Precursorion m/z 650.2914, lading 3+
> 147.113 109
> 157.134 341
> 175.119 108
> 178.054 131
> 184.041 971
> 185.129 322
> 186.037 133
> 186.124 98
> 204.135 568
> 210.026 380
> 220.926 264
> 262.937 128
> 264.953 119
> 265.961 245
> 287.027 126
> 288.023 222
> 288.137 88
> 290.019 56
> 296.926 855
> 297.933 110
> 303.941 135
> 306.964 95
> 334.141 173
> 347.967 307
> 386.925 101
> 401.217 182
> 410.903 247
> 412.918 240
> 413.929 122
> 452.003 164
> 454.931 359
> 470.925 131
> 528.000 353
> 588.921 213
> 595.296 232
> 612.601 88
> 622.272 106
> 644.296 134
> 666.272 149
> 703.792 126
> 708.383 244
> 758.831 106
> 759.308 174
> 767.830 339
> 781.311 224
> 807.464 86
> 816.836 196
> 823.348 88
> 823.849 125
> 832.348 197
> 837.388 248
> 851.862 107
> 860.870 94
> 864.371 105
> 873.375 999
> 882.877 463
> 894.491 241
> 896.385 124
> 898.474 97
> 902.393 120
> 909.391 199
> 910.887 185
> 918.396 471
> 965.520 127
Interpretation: IATEGAYPPYNNLTSDGK, carrying a calcium ion in place of two protons (+37.947 Da) at an undetermined site, 40% / something else, 60%
Neutral mass: 1947.852 Da
What each peak is:
147.113  y1
204.135  y2
622.272  y11^2+
767.830  y14^2+
832.348  y15^2+
882.877  y16^2+
588.921  y16^3+
918.396  y17^2+
612.601  y17^3+
185.129  b2
186.124  y2-18
758.831  y14-18^2+
823.348  y15-18^2+
909.391  y17-18^2+
157.134  a2
644.296  p-18^3+
823.849  y15-18^2+ isotope

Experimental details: Proteolysis was carried out with trypsin. The experiment used Q Exactive as its mass spectrometer.